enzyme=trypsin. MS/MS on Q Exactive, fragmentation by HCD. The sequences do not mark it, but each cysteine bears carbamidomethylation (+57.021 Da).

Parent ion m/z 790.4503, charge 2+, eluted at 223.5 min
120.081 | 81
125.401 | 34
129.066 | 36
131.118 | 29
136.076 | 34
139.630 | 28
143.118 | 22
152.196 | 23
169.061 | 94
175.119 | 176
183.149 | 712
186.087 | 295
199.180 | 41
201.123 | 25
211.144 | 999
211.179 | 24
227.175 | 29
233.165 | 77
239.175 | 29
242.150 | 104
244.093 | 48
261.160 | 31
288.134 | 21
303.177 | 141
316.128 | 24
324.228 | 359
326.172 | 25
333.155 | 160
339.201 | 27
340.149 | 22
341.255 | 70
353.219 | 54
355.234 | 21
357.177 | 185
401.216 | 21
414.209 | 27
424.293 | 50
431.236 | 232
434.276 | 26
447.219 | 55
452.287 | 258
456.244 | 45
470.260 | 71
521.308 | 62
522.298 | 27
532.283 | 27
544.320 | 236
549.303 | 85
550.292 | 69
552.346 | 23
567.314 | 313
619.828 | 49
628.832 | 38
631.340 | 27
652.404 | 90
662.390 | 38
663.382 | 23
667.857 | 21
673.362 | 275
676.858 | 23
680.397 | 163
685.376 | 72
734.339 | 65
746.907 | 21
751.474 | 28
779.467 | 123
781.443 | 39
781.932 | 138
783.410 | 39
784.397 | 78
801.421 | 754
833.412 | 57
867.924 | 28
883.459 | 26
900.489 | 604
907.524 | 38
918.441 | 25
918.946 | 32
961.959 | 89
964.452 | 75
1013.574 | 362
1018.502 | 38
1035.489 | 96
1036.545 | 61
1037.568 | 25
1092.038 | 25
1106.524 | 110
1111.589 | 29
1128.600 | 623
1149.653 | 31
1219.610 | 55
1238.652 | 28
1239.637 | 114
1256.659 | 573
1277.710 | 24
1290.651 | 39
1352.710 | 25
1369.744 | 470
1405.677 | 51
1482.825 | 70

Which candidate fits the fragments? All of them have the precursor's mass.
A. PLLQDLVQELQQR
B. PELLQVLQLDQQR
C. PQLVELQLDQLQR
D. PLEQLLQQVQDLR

The answer is A, PLLQDLVQELQQR. The b and y ion matches total 24 for A, 8 for B, 10 for C and 5 for D.

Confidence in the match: probable
Identified fragments: y1 = 175.119; y2 = 303.177; y3 = 431.236; y4 = 544.320; y5 = 673.362; y6 = 801.421; y6²⁺ = 401.216; y7 = 900.489; y8 = 1013.574; y9 = 1128.600; y10 = 1256.659; y10²⁺ = 628.832; y11 = 1369.744; y11²⁺ = 685.376; y12 = 1482.825; b2 = 211.144; b3 = 324.228; b4 = 452.287; b5 = 567.314; b6 = 680.397; b7 = 779.467; b8 = 907.524; b10 = 1149.653; b11 = 1277.710; y3-NH3 = 414.209; y6-H2O = 783.410; y6-NH3 = 784.397; y7-NH3 = 883.459; y10-H2O = 1238.652; y10-NH3 = 1239.637; y10-H2O²⁺ = 619.828; y11-NH3 = 1352.710; y11-NH3²⁺ = 676.858; b4-H2O = 434.276; b5-H2O = 549.303; b5-NH3 = 550.292; b6-H2O = 662.390; a2 = 183.149; a4 = 424.293; a6 = 652.404; a7 = 751.474; precursor-H2O²⁺ = 781.443; precursor-NH3²⁺ = 781.932; internal LL-CO = 199.180; internal LL = 227.175; internal LQ = 242.150; internal QD = 244.093; internal LLQ = 355.234; internal LQD = 357.177; internal QDLV = 456.244; internal LLQD = 470.260